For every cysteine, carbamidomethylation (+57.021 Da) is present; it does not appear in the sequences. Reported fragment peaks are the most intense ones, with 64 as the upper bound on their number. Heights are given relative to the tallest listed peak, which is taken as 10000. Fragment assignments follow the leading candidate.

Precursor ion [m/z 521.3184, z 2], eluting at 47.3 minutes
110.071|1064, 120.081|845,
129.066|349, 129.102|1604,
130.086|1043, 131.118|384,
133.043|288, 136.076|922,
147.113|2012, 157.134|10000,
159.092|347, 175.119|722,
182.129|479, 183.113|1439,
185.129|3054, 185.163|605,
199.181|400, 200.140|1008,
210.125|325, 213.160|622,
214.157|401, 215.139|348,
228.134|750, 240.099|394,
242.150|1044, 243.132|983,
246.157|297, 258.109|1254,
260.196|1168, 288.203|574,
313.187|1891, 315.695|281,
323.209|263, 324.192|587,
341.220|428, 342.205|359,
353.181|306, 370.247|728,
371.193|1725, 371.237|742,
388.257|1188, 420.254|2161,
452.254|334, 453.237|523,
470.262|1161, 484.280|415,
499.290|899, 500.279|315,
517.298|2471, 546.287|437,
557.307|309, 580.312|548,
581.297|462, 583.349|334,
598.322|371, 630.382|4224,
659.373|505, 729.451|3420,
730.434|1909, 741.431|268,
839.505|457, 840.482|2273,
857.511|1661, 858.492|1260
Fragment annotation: y1 +K = 147.113, y2 +I = 260.196, y3 +Q = 388.257, y4 +E = 517.298, y5 +L = 630.382, y5++ = 315.695, y6 +V = 729.451, y7 +Q = 857.511, b2 +AL = 185.129, b3 +Q = 313.187, y1-H2O = 129.102, y1-NH3 = 130.086, y3-H2O = 370.247, y4-H2O = 499.290, y7-H2O = 839.505, y7-NH3 = 840.482, y7-H2O++ = 420.254, a2 = 157.134, internal QV-CO = 200.140, internal VL = 213.160, internal LQ-CO = 214.157, internal LE-CO = 215.139, internal QV = 228.134, internal EQ-H2O = 240.099, internal LQ = 242.150, internal LE = 243.132, internal EQ = 258.109, internal VLE-H2O = 324.192, internal LQV = 341.220, internal VLE = 342.205, internal LEQ-H2O = 353.181, internal LEQ = 371.193, internal QVLE = 470.262, internal LEQI = 484.280
Candidate: ALQVLEQIK
Estimated probability: 0.99
Mods: none; Molecular formula: C47H84N12O14; Calculated monoisotopic mass: 1040.6230 Da; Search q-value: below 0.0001; Precursor neutral mass: 1040.622 Da

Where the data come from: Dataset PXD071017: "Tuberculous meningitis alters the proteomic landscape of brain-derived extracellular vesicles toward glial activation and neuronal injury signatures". The specimen is from Oryctolagus cuniculus. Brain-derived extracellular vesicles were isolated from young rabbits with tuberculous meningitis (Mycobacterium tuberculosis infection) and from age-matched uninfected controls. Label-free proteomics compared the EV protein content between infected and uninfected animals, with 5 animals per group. Sample details: material: brain-derived extracellular vesicles. Enzymatic digestion was performed using trypsin. Instrument for these spectra: Orbitrap Exploris 240.